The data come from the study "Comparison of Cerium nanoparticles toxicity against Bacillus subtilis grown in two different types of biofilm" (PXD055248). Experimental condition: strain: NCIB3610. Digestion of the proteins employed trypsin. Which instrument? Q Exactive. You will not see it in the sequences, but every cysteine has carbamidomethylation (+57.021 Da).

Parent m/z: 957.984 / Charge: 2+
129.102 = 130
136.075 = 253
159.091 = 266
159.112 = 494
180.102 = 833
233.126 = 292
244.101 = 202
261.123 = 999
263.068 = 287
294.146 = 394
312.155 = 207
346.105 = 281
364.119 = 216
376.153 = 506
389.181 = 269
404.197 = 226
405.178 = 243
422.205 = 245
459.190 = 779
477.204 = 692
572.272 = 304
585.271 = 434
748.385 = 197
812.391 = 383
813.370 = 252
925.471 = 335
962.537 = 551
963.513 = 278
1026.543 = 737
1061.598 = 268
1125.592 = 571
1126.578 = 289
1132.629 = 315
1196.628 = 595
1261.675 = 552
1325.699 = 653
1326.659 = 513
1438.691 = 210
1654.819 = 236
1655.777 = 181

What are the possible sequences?
LM(+15.99)DTIEAVTLNLYQM(+15.99)K - 99%

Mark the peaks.
  294.15 y2 +M(+15.99)K
  422.21 y3 +Q
  585.27 y4 +Y
  812.39 y6 +NL
  925.47 y7 +L
  1026.54 y8 +T
  1125.59 y9 +V
  1196.63 y10 +A
  1325.70 y11 +E
  1654.82 y14 +DTI
  261.12 b2 +LM(+15.99)
  376.15 b3 +D
  477.20 b4 +T
  129.10 y1-H2O
  404.20 y3-H2O
  405.18 y3-NH3
  1061.60 y9-CH4SO
  1132.63 y10-CH4SO
  1261.68 y11-CH4SO
  312.16 b3-CH4SO
  459.19 b4-H2O
  572.27 b5-H2O
  263.07 internal M(+15.99)D
  346.11 internal M(+15.99)DT-H2O
  364.12 internal M(+15.99)DT
  136.08 immonium Y

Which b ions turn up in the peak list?
b2, b3 and b4.

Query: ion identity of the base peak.
The identity of the m/z 261.123 peak is b2: the first 2 residues (LM), charge 1+.

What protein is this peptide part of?
Putative enoyl-CoA hydratase/isomerase YhaR (yhaR, O07533), residues 79 to 94.

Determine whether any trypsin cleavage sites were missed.
It has none.